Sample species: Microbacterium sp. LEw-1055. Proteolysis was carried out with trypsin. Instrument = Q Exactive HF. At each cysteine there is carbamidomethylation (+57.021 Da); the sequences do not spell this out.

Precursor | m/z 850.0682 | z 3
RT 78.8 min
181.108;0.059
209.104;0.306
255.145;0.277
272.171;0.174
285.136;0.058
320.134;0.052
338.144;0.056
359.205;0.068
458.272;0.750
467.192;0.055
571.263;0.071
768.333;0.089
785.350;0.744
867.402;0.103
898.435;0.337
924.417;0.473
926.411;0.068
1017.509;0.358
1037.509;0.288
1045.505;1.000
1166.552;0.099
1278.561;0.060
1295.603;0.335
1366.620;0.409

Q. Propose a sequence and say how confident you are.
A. RGNGGEVDLFHAEEIGYMDVSPR (confidence 0.99)

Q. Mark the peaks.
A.
ion	m/z
internal-HA-CO	181.108
internal-HA	209.104
y2-NH3	255.145
y2	272.171
internal-FH	285.136
internal-HAE-H2O	320.134
internal-HAE	338.144
y3	359.205
y4	458.272
internal-HAEE	467.192
b6	571.263
b8-NH3	768.333
b8	785.350
y7	867.402
b9	898.435
y8	924.417
a10	1017.509
y9	1037.509
b10	1045.505
y10	1166.552
y11-NH3	1278.561
y11	1295.603
y12	1366.620

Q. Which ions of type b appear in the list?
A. b6, b8, b9 and b10.

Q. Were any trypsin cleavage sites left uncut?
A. missed=1; after R1.

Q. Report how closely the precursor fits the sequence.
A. From the calculated m/z, 850.0677, an error of +0.6 ppm follows.